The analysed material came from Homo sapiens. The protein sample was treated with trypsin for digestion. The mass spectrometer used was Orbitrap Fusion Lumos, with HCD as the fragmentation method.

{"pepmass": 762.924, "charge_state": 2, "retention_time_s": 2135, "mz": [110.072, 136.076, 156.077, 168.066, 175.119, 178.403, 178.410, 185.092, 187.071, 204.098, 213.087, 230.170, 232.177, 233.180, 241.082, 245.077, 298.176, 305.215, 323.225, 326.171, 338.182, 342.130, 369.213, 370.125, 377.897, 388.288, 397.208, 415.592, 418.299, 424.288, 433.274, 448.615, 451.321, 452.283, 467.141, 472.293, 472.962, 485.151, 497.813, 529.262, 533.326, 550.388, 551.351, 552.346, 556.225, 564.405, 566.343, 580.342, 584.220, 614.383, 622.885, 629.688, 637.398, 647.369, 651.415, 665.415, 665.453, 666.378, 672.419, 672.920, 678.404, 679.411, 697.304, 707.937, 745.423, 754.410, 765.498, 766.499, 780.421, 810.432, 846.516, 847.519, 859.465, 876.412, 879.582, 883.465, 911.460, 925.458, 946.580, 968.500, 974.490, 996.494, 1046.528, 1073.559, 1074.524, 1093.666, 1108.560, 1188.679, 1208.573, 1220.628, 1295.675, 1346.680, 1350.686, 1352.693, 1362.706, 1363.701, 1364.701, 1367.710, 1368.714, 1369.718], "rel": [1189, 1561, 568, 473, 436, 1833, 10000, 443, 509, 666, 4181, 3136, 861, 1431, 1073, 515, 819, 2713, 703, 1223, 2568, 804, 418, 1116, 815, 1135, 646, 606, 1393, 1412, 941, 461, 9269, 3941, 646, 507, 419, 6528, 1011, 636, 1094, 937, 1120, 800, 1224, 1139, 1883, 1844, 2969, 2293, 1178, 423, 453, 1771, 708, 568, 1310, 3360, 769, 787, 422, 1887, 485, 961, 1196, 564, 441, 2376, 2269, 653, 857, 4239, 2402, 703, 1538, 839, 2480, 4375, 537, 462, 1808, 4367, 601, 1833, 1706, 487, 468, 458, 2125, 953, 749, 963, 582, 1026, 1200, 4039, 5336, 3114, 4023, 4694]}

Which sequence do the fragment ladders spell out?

The precursor is at m/z 762.924, its charge is 2+, and its neutral mass is 1523.833 Da.

Start at 19.018 (water plus a proton) and follow the y series from the C-terminus:
y1 451.321: +432.303 = K(+304.21)
y2 614.383: +163.062 = Y
y3 745.423: +131.040 = M
y4 859.465: +114.042 = N
y5 974.490: +115.025 = D
y6 1073.559: +99.069 = V
Remainder from the last y ion to MH+: 451.28 = F with the terminal +304.21

Start at 1.007 (a proton) and follow the b series from the N-terminus:
b1 452.283: +451.276 = F with the terminal +304.21
b2 551.351: +99.068 = V
b3 666.378: +115.027 = D
b4 780.421: +114.043 = N
b5 911.460: +131.039 = M
b6 1074.524: +163.064 = Y
What is left from the last b ion to MH+ less water: 432.31 = K(+304.21)

For the matched peptide, [TMTpro]-FVDNMYK[TMTpro], the calculated mass is 1523.830 Da.

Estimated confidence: firm, 99%
Fragment matches:
136.076 imm(Y)
305.215 whole tag
424.288 a1
451.321 y1
452.283 b1
551.351 b2
614.383 y2
666.378 b3
745.423 y3
754.410 p-NH3^2
780.421 b4
859.465 y4
883.465 a5
911.460 b5
974.490 y5
1046.528 a6
1073.559 y6
1074.524 b6